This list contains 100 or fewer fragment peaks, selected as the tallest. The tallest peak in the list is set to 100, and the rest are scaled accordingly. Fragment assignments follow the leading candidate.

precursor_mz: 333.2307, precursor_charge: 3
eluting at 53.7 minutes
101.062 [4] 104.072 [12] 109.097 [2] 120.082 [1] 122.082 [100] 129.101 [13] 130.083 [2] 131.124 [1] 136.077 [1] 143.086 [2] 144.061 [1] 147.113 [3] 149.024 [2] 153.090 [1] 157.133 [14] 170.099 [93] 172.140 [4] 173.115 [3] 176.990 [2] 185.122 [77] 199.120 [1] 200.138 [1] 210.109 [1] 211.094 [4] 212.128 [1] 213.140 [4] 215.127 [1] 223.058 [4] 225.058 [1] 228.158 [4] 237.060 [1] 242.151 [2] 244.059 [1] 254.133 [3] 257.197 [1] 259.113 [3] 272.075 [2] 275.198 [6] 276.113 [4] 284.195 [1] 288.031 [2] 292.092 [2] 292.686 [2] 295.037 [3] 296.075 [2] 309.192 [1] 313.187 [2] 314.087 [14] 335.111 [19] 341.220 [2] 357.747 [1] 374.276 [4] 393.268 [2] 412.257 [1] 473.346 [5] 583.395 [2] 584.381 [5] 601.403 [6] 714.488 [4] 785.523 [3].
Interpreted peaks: {"129.101": "y1-H2O", "147.113": "y1", "257.197": "y2-H2O", "284.195": "b3", "357.747": "y6 2+", "374.276": "y3", "393.268": "y7 2+", "473.346": "y4", "584.381": "y5-NH3", "601.403": "y5", "714.488": "y6", "785.523": "y7"}
Candidate sequences:
1. VLALQVVKK	0.90
Calculated monoisotopic mass: 996.6696 Da
Error: +0.7 ppm
Bonds covered: 6 of 8
Precursor neutral mass: 996.670 Da
Stretches of unproven order: V1-L2, V7-K8

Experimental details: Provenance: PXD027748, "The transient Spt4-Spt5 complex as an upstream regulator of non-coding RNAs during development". Sample source (organism): Paramecium tetraurelia. Digested with trypsin. Acquisition was done on Q Exactive.